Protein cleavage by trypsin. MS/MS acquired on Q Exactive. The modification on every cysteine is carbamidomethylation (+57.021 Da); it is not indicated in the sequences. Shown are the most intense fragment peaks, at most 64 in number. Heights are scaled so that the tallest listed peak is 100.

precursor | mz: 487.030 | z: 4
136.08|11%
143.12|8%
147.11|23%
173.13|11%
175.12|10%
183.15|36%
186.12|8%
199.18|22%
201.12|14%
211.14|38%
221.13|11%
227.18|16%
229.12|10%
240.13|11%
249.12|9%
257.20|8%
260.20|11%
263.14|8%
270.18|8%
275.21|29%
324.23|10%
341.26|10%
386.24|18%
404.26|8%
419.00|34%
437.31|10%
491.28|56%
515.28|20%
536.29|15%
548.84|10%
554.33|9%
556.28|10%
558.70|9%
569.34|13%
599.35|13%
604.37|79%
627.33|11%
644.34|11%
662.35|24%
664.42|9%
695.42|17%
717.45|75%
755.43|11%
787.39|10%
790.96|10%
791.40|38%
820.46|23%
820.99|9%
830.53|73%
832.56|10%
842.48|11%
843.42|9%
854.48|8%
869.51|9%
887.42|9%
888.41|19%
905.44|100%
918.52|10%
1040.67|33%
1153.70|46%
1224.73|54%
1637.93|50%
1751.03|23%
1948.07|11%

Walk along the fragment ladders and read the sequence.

The precursor has m/z 487.030 and charge 4+, which gives a neutral mass of 1944.091 Da.

From a start of water plus a proton (19.018), the y ions read from the C-terminal end:
y1 147.11: +128.09 = K
y2 275.21: +128.10 = K
y3 404.26: +129.05 = E
y4 491.28: +87.02 = S
y5 604.37: +113.09 = L/I
y6 717.45: +113.08 = L/I
y7 830.53: +113.08 = L/I
y9 1040.67: +210.14 = a gap that fits L/I + P (order open)
Subtract the last y ion from the whole peptide (MH+): 904.43 = a gap, not read here

Here is the b series, read from the N-terminus and starting from a proton (1.007):
b ion 386.24: +385.23 = a gap, not read here
b ion 515.28: +129.04 = E
b ion 662.35: +147.07 = F
b ion 791.40: +129.05 = E
b ion 905.44: +114.04 = N

The steps fix <gap 385.23>EFEN<gap 210.14>LLLSEKK, where a mass stands for residues that they leave open. Any L could be I.

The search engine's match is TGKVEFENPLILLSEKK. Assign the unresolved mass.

The gap of 385.23 is TGKV, calculated 385.233.
The gap of 210.14 is PL, calculated 210.137.
The whole peptide comes to 1944.093 Da, against 1944.091 measured.

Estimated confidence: 99%
Annotation:
147.11  y1
173.13  int. LS-CO
183.15  int. PL-CO
186.12  int. GK
199.18  int. LI-CO
201.12  int. LS
211.14  int. PL
227.18  int. LI
229.12  int. VE
257.20  y2-H2O
275.21  y2
324.23  int. PLI
386.24  b4
404.26  y3
437.31  int. PLIL
491.28  y4
515.28  b5
569.34  y10-NH3 2+
604.37  y5
644.34  b6-H2O
662.35  b6
717.45  y6
791.40  b7
830.53  y7
887.42  b8-H2O
888.41  b8-NH3
905.44  b8
1040.67  y9